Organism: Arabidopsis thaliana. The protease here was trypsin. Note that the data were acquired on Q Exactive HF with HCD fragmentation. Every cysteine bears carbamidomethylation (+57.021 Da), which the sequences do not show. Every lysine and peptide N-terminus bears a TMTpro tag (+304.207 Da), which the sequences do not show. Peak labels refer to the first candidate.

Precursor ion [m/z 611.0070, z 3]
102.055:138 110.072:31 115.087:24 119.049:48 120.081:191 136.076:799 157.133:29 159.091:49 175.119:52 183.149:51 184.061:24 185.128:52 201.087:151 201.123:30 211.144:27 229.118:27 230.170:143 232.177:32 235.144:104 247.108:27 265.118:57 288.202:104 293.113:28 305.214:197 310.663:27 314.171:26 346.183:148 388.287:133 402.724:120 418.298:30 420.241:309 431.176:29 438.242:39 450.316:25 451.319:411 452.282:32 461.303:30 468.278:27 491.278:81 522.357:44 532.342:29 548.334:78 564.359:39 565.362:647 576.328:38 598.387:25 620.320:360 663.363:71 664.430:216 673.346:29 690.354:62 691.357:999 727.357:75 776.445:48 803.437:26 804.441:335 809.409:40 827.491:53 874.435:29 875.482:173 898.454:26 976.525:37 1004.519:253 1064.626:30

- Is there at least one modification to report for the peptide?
  Yes, this peptide carries deamidation on N1.

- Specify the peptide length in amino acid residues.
  Length: 11 residues.

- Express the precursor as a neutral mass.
  From (m/z − 1.00728) × 3 we get 1829.999 Da.

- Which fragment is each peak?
  451.319 y1, 565.362 y2, 664.430 y3, 827.491 y4, 420.241 b1, 491.278 b2, 620.320 b3, 691.357 b4, 804.441 b5, 875.482 b6, 1004.519 b7, 548.334 y2-NH3, 673.346 b4-H2O, 663.363 a4, 776.445 a5, 976.525 a7, 157.133 int. AL-CO, 185.128 int. AL, 201.087 int. AE, 265.118 int. EY-CO, 293.113 int. EY, 314.171 int. EAL, 102.055 Imm-E, 136.076 Imm-Y, 305.214 cleaved tag

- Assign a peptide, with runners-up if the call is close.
  N(+0.98)AEALAEYVNK
Probability correct: 99%

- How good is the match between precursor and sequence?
  The calculated m/z is 611.0080, so the error is -1.6 ppm.